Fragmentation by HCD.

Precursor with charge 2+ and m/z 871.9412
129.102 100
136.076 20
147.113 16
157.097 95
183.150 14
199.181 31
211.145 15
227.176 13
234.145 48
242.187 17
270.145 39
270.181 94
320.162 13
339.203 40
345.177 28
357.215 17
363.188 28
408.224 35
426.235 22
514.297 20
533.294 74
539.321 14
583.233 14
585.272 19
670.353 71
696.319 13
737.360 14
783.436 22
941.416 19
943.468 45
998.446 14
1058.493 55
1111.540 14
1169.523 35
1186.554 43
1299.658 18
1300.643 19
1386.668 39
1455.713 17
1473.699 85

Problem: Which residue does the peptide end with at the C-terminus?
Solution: Lysine, K.

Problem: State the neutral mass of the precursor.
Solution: 1741.868 Da, calculated as (m/z − 1.00728) × 2.

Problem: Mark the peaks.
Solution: y1+ +K 147.113; y2+ +S 234.145; y3+ +E 363.188; y5+ +GI 533.294; y6+ +H 670.353; y7+ +L 783.436; y8+ +C[+57.0215] 943.468; y9+ +D 1058.493; y10+ +Q 1186.554; y12+ +SL 1386.668; y13+ +S 1473.699; y13++ 737.360; b1+ +[+43.0058]-L 157.097; b2+ +I 270.181; b3+ +S 357.215; y3-H2O+ 345.177; y10-NH3+ 1169.523; y10-NH3++ 585.272; b3-H2O+ 339.203; b4-H2O+ 426.235; b5-H2O+ 539.321; a1+ 129.102; a2+ 242.187

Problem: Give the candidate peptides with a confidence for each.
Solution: [+43.0058]-LISSLQDC[+57.0215]LHGIESK (confident, 99%)

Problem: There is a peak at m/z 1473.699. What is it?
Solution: Ion y13+ is the peak at m/z 1473.699: the last 13 residues (SSLQDCLHGIESK), charge 1+.

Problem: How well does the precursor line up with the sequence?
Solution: The m/z should be 871.9407 in theory, so the error is +0.6 ppm.

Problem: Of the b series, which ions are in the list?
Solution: b1, b2 and b3.

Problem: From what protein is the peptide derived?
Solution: Cleavage and polyadenylation specificity factor subunit 6 (CPSF6, Q16630), residues 469 to 483.